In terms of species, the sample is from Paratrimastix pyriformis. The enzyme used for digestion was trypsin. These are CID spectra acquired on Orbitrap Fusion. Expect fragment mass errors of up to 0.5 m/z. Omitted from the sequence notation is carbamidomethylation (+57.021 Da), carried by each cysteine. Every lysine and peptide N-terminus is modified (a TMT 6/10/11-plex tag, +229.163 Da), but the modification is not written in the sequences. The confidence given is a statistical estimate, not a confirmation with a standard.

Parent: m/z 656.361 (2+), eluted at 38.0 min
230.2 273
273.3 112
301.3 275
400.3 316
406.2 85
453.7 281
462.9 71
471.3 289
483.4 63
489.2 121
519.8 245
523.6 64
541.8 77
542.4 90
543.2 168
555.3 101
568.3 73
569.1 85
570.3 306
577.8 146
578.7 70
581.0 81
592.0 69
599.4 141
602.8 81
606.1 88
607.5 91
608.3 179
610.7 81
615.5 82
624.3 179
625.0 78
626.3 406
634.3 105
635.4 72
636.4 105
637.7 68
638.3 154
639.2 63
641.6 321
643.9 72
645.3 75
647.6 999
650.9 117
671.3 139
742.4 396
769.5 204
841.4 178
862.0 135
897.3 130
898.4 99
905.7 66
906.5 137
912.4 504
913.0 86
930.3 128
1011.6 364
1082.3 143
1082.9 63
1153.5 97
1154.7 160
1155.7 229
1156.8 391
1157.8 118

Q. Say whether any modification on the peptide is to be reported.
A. None.

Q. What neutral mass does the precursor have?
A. Subtract 1.00728 from the m/z and multiply the result by 2: 1310.707 Da.

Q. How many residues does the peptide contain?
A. Residues: 10.

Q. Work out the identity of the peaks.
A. y3+ 406.2, y4+ 543.2, y5+ 671.3, y6+ 742.4, y7+ 841.4, y8+ 912.4, y9+ 1011.6, b1+ 301.3, b2+ 400.3, b3+ 471.3, b4+ 570.3, b5+ 641.6, b6+ 769.5, b7+ 906.5, a1+ 273.3, a4+ 542.4, precursor-H2O++ 647.6

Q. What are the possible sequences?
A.
1. AVAVAQHACR - 0.99